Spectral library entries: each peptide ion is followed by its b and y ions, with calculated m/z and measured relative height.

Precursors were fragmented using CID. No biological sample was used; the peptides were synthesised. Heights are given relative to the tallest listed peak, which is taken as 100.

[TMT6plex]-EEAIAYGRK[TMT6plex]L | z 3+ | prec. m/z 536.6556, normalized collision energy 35
351.745/3.6 y4^2+
359.213/25.0 b1
433.276/10.7 y5^2+
468.795/10.7 y6^2+
488.255/42.8 b2
489.360/60.7 y2
525.337/14.3 y7^2+
559.292/60.7 b3
560.856/100.0 y8^2+
625.377/32.2 y9^2+
672.377/64.3 b4
702.482/3.6 y4
743.414/82.1 b5
865.546/3.6 y5
906.477/10.7 b6
936.583/7.1 y6
963.498/7.1 b7

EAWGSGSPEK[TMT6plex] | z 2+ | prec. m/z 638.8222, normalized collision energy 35
376.276/11.0 y1
387.166/5.0 b3
417.232/1.0 y6^2+
444.188/4.0 b4
445.743/4.0 y7^2+
505.318/4.0 y2
531.220/6.0 b5
538.782/23.0 y8^2+
574.301/4.0 y9^2+
588.241/5.0 b6
602.371/100.0 y3
675.273/17.0 b7
689.403/13.0 y4
746.425/22.0 y5
833.457/10.0 y6
890.478/16.0 y7
901.369/3.0 b9

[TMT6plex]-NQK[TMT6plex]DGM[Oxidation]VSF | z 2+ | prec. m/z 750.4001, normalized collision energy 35
344.213/3.0 b1
472.272/8.0 b2
472.782/100.0 b4^2+
501.293/4.0 b5^2+
556.244/2.0 y5
574.810/16.0 b6^2+
578.797/3.0 y8^2+
624.345/23.0 b7^2+
667.861/17.0 b8^2+
829.530/2.0 b3
944.557/12.0 b4
1028.528/2.0 y7

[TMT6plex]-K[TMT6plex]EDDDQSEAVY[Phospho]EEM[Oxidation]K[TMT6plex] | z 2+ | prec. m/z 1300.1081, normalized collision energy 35
376.276/3.0 y1
523.311/5.0 y2
587.428/10.0 b1
652.354/7.0 y3
716.471/14.0 b2
738.865/1.0 b9^2+
769.836/2.0 y10^2+
781.396/6.0 y4
831.498/64.0 b3
884.863/1.0 y12^2+
942.376/11.0 y13^2+
946.525/76.0 b4
1006.898/3.0 y14^2+
1024.426/14.0 y5
1038.956/1.0 b13^2+
1061.552/100.0 b5
1112.474/4.0 b14^2+
1123.494/4.0 y6
1189.610/15.0 b6
1194.531/16.0 y7
1276.642/3.0 b7
1405.685/17.0 b8
1410.606/7.0 y9
1476.722/8.0 b9
1538.665/4.0 y10
1575.790/14.0 b10
1653.692/38.0 y11
1768.719/24.0 y12
1818.820/2.0 b11
1883.745/4.0 y13
1947.863/6.0 b12

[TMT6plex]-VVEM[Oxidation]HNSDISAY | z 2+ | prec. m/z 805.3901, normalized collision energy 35
329.239/2.5 b1
428.307/2.5 b2
478.247/6.2 b6^2+
521.763/10.0 b7^2+
557.350/11.2 b3
568.261/1.2 y5
579.277/87.5 b8^2+
635.819/100.0 b9^2+
641.274/1.2 y11^2+
655.293/3.8 y6
679.335/43.8 b10^2+
704.385/3.8 b4
714.853/53.8 b11^2+
769.336/2.5 y7
841.444/10.0 b5
906.395/3.8 y8
955.487/7.5 b6
1042.519/3.8 b7
1053.431/3.8 y9
1157.546/5.0 b8
1270.630/3.8 b9

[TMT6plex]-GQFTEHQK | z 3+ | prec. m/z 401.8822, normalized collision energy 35
275.171/14.3 y2
321.664/42.9 y5^2+
395.198/28.6 y6^2+
412.230/28.6 y3
415.250/100.0 b2
465.238/57.1 b6^2+
529.267/57.1 b7^2+
541.273/71.5 y4
562.319/57.1 b3
642.321/42.9 y5
792.409/14.3 b5